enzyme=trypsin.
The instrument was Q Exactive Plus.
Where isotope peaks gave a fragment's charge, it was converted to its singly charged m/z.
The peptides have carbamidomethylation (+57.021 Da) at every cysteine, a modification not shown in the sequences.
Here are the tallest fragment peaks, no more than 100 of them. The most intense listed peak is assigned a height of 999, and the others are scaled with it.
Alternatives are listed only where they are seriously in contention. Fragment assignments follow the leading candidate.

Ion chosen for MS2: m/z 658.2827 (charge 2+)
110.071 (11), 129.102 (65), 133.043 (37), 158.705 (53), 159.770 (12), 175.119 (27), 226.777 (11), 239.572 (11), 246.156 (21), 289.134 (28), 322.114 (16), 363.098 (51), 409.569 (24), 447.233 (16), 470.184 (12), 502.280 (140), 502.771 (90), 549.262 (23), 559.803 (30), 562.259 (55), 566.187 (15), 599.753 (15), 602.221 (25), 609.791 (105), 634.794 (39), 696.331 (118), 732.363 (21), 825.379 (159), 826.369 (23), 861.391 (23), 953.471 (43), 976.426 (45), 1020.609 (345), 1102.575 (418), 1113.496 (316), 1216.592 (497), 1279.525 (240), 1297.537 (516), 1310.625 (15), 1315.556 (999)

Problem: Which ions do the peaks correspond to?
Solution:
m/z 175.119: y1 +R
m/z 246.156: y2 +A
m/z 549.262: y5 +SSE
m/z 696.331: y6 +F
m/z 825.379: y7 +E
m/z 953.471: y8 +K
m/z 1113.496: y9 +C
m/z 363.098: b3 +SDC
m/z 602.221: b5-H2O
m/z 1315.556: prec
m/z 133.043: immonium C(cam)

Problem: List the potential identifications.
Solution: SDCKEFSSEAR (confidence 0.99)

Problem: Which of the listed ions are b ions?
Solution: b3.

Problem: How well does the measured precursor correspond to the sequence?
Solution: Calculated m/z: 658.2828; error: -0.1 ppm.